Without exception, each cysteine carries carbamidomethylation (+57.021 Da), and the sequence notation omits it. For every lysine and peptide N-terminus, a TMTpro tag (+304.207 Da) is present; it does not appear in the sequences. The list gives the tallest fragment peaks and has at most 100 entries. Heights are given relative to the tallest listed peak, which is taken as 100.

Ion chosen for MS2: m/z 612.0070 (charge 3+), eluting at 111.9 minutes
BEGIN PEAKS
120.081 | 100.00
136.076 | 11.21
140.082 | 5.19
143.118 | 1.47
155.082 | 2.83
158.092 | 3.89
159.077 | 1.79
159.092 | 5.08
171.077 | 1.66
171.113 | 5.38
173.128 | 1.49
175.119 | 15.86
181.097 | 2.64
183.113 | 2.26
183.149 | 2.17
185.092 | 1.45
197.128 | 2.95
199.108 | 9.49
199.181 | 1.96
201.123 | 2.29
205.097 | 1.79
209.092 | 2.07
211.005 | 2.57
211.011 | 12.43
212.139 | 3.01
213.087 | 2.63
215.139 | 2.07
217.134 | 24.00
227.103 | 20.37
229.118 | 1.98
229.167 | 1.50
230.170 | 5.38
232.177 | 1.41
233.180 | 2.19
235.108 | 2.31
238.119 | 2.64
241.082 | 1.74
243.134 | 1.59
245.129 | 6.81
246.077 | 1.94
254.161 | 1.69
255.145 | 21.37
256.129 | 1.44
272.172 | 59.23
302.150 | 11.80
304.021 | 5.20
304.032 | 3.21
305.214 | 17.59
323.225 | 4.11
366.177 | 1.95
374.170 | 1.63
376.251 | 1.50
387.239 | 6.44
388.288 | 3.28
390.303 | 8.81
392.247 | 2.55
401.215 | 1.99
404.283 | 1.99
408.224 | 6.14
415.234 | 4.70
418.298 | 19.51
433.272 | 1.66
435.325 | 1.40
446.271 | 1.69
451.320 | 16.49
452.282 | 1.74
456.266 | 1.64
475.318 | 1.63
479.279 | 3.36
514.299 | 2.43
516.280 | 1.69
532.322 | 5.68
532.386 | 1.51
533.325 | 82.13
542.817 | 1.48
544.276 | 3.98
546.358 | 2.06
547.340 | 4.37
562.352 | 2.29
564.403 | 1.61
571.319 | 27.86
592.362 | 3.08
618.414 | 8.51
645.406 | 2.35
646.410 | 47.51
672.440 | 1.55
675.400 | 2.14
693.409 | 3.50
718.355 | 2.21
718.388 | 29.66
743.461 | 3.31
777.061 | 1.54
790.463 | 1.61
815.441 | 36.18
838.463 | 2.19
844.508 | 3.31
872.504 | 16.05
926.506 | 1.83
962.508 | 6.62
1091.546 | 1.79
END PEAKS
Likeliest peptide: IDLPEFPFGLEPR
Certainty: 0.99
Molecular formula: C81[13C]7H133N17[15N]2O23
Monoisotopic mass: 1832.9997 Da
Share of listed intensity explained: 77%
Bonds covered: 12 of 12
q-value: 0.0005
Neutral mass: 1832.999 Da
Stretches of unproven order: none
Labelled peaks: 175.119 is y1, 272.172 is y2, 401.215 is y3, 514.299 is y4, 571.319 is y5, 718.388 is y6, 815.441 is y7, 408.224 is y7^2, 962.508 is y8, 1091.546 is y9, 418.298 is b1, 533.325 is b2, 646.410 is b3, 743.461 is b4, 872.504 is b5, 158.092 is y1-17, 254.161 is y2-18, 255.145 is y2-17, 390.303 is a1, 618.414 is a3, 844.508 is a5, 143.118 is internal GL-28, 171.113 is internal GL, 199.108 is internal PE-28, 201.123 is internal DL-28, 205.097 is internal FG, 209.092 is internal PE-18, 215.139 is internal LE-28, 217.134 is internal FP-28, 227.103 is internal PE, 229.118 is internal DL, 243.134 is internal LE, 245.129 is internal FP, 302.150 is internal PFG, 374.170 is internal PEF, 415.234 is internal PFGL, 544.276 is internal PFGLE, 120.081 is immonium F, 305.214 is tag ion

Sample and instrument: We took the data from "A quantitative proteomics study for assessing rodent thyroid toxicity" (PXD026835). The sample is from Rattus norvegicus. Experimental condition: strain: Wistar (RjHan:WI), male; material: liver; fraction: 2. Proteolysis: trypsin. The instrument in this experiment was Q Exactive HF; ions were fragmented by HCD.